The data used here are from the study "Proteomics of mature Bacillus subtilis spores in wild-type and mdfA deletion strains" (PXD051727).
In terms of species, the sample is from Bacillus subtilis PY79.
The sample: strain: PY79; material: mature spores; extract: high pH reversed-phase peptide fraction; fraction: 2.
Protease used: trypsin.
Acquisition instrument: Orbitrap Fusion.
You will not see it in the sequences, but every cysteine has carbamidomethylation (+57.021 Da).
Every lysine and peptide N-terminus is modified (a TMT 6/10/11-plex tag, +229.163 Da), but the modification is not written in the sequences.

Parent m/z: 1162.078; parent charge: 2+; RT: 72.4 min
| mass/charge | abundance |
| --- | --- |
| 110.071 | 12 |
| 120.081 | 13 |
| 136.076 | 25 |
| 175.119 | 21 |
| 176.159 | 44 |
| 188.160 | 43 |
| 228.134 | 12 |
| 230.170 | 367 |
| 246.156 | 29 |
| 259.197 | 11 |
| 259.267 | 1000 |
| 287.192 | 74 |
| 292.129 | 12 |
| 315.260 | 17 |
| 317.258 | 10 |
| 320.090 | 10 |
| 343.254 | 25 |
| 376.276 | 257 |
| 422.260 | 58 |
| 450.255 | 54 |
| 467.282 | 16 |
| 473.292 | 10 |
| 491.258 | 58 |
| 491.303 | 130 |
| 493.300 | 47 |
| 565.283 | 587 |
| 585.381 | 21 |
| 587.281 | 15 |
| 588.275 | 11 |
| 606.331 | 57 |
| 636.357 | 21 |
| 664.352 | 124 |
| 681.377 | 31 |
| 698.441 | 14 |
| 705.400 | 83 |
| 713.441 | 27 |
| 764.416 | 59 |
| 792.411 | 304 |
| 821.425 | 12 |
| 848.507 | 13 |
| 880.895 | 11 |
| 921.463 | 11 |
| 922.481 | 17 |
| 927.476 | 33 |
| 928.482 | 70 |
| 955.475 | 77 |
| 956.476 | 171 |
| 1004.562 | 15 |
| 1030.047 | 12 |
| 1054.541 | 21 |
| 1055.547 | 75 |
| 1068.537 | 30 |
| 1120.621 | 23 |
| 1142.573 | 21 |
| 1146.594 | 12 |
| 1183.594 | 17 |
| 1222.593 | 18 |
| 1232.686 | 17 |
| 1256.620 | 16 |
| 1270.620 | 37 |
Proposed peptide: GYDVQYVSNFTDVDDK
Conf.: near certain, 99%
Mods: only the fixed ones
Formula: C98[13C]8H157N21[15N]2O35
Explained intensity: 55%
Bonds covered: 12 of 15
Measured neutral mass: 2322.141 Da
Explained peaks: 565.283 b3, 230.170 intact tag, 792.411 b5, 376.276 y1, 491.303 y2, 664.352 b4, 705.400 y4, 955.475 b6, 287.192 b1, 764.416 a5, 422.260 a2, 606.331 y3, 450.255 b2, 927.476 a6, 1068.537 y7, 136.076 Y immonium, 636.357 a4, 1054.541 b7, 120.081 F immonium, 292.129 QY internal, 228.134 VQ internal, 259.197 a1, 473.292 y2-18